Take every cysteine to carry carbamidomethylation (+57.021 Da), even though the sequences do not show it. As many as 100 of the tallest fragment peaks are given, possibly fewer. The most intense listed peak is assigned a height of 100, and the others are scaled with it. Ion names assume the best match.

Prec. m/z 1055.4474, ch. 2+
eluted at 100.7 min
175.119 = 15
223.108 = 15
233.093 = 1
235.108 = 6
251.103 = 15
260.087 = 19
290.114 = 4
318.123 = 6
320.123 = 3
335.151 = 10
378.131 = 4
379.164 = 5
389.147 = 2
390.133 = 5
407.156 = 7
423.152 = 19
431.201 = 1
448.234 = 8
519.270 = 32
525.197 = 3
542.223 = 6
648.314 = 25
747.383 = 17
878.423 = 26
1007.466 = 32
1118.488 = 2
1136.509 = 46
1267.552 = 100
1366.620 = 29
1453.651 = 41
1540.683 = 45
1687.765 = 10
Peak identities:
| m/z | ion |
|---|---|
| 175.119 | y1 |
| 223.108 | a2 |
| 233.093 | b2-H2O |
| 235.108 | internal FS |
| 251.103 | b2 |
| 260.087 | internal SGD |
| 290.114 | b3-H2O |
| 318.123 | y2-NH3 |
| 320.123 | internal GDF |
| 335.151 | y2 |
| 390.133 | internal MEE |
| 407.156 | internal SGDF |
| 423.152 | b4 |
| 448.234 | y3 |
| 519.270 | y4 |
| 648.314 | y5 |
| 747.383 | y6 |
| 878.423 | y7 |
| 1007.466 | y8 |
| 1136.509 | y9 |
| 1267.552 | y10 |
| 1366.620 | y11 |
| 1453.651 | y12 |
| 1540.683 | y13 |
| 1687.765 | y14 |
Candidate sequences:
1. YSGDFSSVMEEMVEALCR [0.99]
PTMs: only the fixed ones | Molecular formula: C88H136N22O32S3 | Bonds covered: 15 of 17 | Neutral mass: 2108.880 Da

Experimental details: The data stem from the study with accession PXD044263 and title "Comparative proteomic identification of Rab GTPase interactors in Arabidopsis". The sample is from Arabidopsis thaliana. Sample details: strain: Col-0; material: roots; treatment: naphthyl acetic acid; dose: 5 µM; time: 3 days after treatment (17 days growth); medium: 0.3x Murashige and Skoog, 1% sucrose, liquid; extract: anti-GFP co-immunoprecipitation of crosslinked microsomes. Proteins were proteolysed with trypsin. Measured on Q Exactive.